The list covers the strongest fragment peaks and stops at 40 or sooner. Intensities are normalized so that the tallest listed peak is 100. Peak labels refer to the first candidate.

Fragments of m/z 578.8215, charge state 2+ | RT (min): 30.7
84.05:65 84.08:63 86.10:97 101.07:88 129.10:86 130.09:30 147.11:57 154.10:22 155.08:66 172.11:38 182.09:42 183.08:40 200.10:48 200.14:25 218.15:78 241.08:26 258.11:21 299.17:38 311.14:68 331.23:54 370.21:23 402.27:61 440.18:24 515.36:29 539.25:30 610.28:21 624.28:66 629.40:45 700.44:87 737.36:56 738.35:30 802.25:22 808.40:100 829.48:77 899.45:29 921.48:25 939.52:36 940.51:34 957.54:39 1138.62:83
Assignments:
147.11,y1 +K
218.15,y2 +A
331.23,y3 +L
402.27,y4 +A
515.36,y5 +L
629.40,y6 +N
700.44,y7 +A
829.48,y8 +E
957.54,y9 +Q
200.10,b2 +QA
129.10,y1-18
130.09,y1-17
200.14,y2-18
939.52,y9-18
940.51,y9-17
182.09,b2-18
183.08,b2-17
311.14,b3-17
440.18,b4-17
624.28,b6-18
737.36,b7-18
808.40,b8-18
921.48,b9-18
101.07,a1
172.11,a2
258.11,internal QE
299.17,internal ANL
370.21,internal ANLA
84.05,imm(E-18)
84.08,imm(K-17)
86.10,imm(L/I)
Proposed sequence: QAQEANLALAK
Reliability: firm, 99%
PTMs: none | Elemental formula: C49H85N15O17 | Precursor mass error: +3.2 ppm | Explained intensity: 83% | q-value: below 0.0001 | Neutral mass: 1155.628 Da | Order not fixed by the main ion series: Q1-A2

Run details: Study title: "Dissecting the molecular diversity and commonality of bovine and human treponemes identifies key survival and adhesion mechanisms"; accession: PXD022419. Sample details: organism: Treponema phagedenis; material: cell pellet. Protein cleavage by trypsin. Spectra were acquired on Q Exactive.